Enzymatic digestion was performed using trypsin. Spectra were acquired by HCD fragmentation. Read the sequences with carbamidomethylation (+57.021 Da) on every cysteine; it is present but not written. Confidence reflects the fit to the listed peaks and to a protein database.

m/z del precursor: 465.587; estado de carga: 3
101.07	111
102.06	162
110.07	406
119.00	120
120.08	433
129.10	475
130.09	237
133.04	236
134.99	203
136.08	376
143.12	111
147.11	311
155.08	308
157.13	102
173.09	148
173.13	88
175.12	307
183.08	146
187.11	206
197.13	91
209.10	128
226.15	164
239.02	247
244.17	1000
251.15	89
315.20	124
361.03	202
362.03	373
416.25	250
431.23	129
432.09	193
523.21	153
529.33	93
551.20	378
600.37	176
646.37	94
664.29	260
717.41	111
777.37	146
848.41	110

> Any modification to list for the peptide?
No, there is none to report.

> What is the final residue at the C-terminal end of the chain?
Lysine, symbol K.

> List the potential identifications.
EACAHLLAITAPK, 0.99

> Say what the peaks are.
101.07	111 none
102.06	162 a1
110.07	406 imm H
119.00	120 none
120.08	433 none
129.10	475 y1-H2O
130.09	237 y1-NH3
133.04	236 imm C(cam)
134.99	203 none
136.08	376 none
143.12	111 none
147.11	311 y1
155.08	308 none
157.13	102 none
173.09	148 a2
173.13	88 none
175.12	307 none
183.08	146 b2-H2O
187.11	206 none
197.13	91 none
209.10	128 int AH
226.15	164 y2-H2O
239.02	247 none
244.17	1000 y2
251.15	89 int HL
315.20	124 y3
361.03	202 none
362.03	373 none
416.25	250 y4
431.23	129 none
432.09	193 none
523.21	153 none
529.33	93 y5
551.20	378 b5-H2O
600.37	176 y6
646.37	94 none
664.29	260 b6-H2O
717.41	111 none
777.37	146 b7-H2O
848.41	110 b8-H2O

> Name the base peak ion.
That peak, m/z 244.17, is y2: the last 2 residues (PK), charge 1+.

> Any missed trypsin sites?
There are none.

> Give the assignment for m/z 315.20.
m/z 315.20 is identified as y3, representing the last 3 residues (APK), charge 1+.

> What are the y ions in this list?
y1, y2, y3, y4, y5 and y6.